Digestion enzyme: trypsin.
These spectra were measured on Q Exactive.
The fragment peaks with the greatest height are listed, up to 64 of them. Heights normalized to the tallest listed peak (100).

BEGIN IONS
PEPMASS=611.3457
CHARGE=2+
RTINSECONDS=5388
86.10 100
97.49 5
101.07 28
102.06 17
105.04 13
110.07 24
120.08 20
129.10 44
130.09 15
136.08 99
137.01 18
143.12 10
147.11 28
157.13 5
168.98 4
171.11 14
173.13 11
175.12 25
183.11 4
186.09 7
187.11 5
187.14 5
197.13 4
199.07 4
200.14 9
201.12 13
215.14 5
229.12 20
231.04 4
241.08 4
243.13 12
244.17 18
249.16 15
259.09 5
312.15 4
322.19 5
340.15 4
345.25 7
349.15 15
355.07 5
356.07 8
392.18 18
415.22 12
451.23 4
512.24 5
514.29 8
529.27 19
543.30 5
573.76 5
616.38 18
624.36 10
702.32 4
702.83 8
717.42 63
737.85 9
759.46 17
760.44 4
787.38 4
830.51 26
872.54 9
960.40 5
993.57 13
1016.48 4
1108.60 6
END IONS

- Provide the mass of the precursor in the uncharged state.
  With 1.00728 as the proton mass, (m/z − 1.00728) × 2 = 1220.677 Da.

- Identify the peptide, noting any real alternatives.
  LDYITAEIKR
Chance of being right: 0.99
Other candidates: none found

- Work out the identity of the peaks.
  Imm-L/I at 86.10 | Imm-E at 102.06 | Imm-Y at 136.08 | y1 at 175.12 | int(IT-CO) at 187.14 | int(IT-H2O) at 197.13 | a2 at 201.12 | int(IT) at 215.14 | b2 at 229.12 | int(EI) at 243.13 | b3 at 392.18 | int(ITAE) at 415.22 | y5 at 616.38 | y6 at 717.42 | y7 at 830.51 | y8 at 993.57 | y9 at 1108.60
Likely co-fragmented peptide: YGQISEVVVVK, charge 2, m/z 610.85; its peaks: y1 at 147.11 | y3 at 345.25 | b3 at 349.15 | y7 at 759.46 | y8 at 872.54